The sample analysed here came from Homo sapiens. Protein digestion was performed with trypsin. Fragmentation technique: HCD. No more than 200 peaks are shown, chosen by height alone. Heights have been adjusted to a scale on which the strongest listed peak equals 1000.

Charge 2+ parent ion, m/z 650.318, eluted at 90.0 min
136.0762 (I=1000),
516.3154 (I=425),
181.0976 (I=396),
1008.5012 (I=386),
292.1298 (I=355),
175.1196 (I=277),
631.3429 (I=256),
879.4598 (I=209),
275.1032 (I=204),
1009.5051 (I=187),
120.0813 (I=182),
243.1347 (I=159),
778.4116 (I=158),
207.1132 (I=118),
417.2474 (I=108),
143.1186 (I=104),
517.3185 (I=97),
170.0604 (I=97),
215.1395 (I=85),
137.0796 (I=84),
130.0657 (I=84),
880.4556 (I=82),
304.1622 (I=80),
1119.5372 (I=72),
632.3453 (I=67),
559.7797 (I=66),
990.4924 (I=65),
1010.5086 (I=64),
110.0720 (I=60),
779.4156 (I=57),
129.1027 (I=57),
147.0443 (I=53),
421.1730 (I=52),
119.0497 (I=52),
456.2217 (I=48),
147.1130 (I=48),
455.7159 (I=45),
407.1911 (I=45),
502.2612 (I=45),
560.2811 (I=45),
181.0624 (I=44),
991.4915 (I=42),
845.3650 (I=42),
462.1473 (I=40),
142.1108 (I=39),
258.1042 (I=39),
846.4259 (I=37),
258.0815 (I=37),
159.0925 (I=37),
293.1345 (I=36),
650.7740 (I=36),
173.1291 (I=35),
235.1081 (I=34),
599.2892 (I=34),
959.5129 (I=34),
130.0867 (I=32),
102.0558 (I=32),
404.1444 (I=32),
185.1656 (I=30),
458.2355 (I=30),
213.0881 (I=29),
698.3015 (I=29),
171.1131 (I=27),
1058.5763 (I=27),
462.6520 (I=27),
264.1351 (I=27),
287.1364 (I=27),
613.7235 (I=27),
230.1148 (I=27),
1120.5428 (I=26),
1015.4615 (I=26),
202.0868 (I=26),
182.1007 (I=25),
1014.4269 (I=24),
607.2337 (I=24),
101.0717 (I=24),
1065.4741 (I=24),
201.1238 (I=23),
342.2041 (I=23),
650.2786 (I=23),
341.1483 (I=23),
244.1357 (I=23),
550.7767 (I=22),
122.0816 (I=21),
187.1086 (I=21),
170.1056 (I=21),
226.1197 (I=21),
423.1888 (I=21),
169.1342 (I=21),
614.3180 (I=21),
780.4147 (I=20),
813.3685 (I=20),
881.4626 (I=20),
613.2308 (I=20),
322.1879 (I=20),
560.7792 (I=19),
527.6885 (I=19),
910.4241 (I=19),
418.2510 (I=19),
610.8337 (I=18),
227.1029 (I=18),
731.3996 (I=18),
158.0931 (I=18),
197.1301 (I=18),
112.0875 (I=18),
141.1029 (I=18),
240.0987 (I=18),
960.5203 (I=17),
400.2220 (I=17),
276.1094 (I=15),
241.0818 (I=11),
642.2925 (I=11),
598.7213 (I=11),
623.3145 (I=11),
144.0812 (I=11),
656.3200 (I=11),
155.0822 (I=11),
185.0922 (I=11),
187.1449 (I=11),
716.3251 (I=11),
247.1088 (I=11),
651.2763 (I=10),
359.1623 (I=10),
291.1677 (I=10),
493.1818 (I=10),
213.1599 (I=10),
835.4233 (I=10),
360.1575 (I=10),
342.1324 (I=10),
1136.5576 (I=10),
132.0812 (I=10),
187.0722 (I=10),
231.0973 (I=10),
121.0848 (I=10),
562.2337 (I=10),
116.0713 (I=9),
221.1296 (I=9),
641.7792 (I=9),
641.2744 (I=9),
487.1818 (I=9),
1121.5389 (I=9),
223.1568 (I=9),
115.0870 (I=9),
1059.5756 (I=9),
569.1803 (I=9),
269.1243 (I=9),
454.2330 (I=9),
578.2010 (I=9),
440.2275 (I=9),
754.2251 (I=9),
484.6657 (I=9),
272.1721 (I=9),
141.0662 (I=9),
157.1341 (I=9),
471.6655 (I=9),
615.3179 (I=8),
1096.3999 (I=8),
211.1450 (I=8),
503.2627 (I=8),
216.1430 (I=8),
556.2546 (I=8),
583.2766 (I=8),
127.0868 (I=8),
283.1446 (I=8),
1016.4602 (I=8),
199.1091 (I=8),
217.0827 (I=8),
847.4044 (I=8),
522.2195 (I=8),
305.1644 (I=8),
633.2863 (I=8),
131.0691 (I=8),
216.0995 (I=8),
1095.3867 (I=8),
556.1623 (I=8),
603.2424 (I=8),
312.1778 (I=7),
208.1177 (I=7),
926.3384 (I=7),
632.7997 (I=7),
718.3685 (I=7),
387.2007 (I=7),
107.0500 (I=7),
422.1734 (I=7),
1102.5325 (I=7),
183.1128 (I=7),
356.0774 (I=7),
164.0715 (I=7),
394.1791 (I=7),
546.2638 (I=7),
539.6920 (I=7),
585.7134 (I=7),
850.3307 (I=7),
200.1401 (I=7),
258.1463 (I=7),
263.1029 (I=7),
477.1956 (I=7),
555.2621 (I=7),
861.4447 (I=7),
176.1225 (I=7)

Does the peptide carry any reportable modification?
Yes, this peptide has deamidation on N6.

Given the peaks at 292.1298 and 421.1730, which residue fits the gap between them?
For a gap of 129.0432, the match is glutamate (E), with residue mass 129.0426.

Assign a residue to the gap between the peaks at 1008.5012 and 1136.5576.
Gap 128.0564: glutamine (Q), residue mass 128.0586.

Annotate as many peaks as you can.
101.0717 → imm(Q)
102.0558 → imm(E)
112.0875 → imm(R-NH3)
120.0813 → imm(F)
121.0848 → imm(F) isotope
136.0762 → imm(Y)
137.0796 → imm(Y) isotope
158.0931 → y1-NH3
175.1196 → y1
176.1225 → y1 isotope
185.1656 → internal VI-CO
213.0881 → internal ET-H2O
213.1599 → internal VI
215.1395 → internal IE-CO
216.1430 → internal IE-CO isotope
231.0973 → internal ET
235.1081 → internal FN[Deamidated]-CO
243.1347 → internal IE
244.1357 → internal IE isotope
263.1029 → internal FN[Deamidated]
264.1351 → a2
275.1032 → b2-NH3
276.1094 → b2-NH3 isotope
287.1364 → y2-NH3
292.1298 → b2
293.1345 → b2 isotope
304.1622 → y2
305.1644 → y2 isotope
342.2041 → internal VIE
400.2220 → y3-NH3
404.1444 → b3-NH3
417.2474 → y3
418.2510 → y3 isotope
421.1730 → b3
422.1734 → b3 isotope
516.3154 → y4
517.3185 → y4 isotope
522.2195 → b4
559.7797 → y9-H2O++
560.2811 → y9-H2O++ isotope
560.7792 → y9-H2O++ 2nd isotope
614.3180 → y5-NH3
615.3179 → y5-NH3 isotope
631.3429 → y5
632.3453 → y5 isotope
778.4116 → y6
779.4156 → y6 isotope
780.4147 → y6 2nd isotope
861.4447 → y7-H2O
879.4598 → y7
880.4556 → y7 isotope
881.4626 → y7 2nd isotope
990.4924 → y8-H2O
991.4915 → y8-H2O isotope
1008.5012 → y8
1009.5051 → y8 isotope
1010.5086 → y8 2nd isotope
1119.5372 → y9-NH3
1120.5428 → y9-NH3 isotope
1121.5389 → y9-NH3 2nd isotope
1136.5576 → y9

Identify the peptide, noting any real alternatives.
1. YQETFN[Deamidated]VIER [0.99]